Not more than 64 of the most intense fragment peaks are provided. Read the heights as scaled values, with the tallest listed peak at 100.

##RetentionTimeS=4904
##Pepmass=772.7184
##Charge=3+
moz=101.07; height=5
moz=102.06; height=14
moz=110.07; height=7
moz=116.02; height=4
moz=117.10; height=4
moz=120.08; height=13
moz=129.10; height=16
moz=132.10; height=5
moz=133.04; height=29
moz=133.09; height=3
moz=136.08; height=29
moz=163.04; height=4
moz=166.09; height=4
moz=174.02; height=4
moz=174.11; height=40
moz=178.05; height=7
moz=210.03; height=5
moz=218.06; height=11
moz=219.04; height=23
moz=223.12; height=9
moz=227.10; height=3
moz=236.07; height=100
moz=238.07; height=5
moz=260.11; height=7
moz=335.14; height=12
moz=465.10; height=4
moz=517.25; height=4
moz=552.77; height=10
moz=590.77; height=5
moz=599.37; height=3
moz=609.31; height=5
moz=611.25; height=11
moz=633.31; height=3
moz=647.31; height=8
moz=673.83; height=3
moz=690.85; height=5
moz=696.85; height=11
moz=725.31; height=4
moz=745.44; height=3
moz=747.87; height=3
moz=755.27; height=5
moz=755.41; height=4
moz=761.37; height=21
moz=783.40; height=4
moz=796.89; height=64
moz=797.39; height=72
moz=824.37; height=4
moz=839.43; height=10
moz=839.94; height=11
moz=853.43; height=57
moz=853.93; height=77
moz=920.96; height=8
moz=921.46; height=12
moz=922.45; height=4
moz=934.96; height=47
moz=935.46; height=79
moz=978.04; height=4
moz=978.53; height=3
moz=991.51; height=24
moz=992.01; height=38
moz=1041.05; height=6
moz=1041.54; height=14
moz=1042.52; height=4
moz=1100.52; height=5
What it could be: {"FVNQHLC(cam)GSHLVEALYLVC(cam)G": "90%"}
Intensity explained: 71% | Cleavages seen: 9 of 19 | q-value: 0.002
What each peak is: 101.07: imm. Q, 102.06: imm. E, 110.07: imm. H, 120.08: imm. F, 133.04: imm. C(cam), 136.08: imm. Y, 218.06: y2-H2O, 236.07: y2, 335.14: y3, 590.77: b10++, 647.31: b11++, 696.85: b12++, 761.37: b13++, 796.89: b14++, 797.39: b14++ M+1, 853.43: b15++, 853.93: b15++ M+1, 934.96: b16++, 935.46: b16++ M+1, 991.51: b17++, 992.01: b17++ M+1

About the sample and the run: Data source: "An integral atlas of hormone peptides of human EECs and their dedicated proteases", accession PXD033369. The specimen is from Homo sapiens. Human ileum-derived organoids with doxycycline-inducible NEUROG3 were differentiated into enteroendocrine cells to study prohormone processing. CRISPR-Cas9 knockouts of hormone-processing proteases (PCSK1, PCSK2, PCSK1/PCSK2, CPE, CPB1 and others) were compared with parental and wild-type sibling clones by peptidomics of intracellular lysates and stimulated secretomes, in technical triplicates. Sample conditions: genotype: CPE knockout. Note that the peptides were measured with no protease digestion. MS instrument: Orbitrap Exploris 480.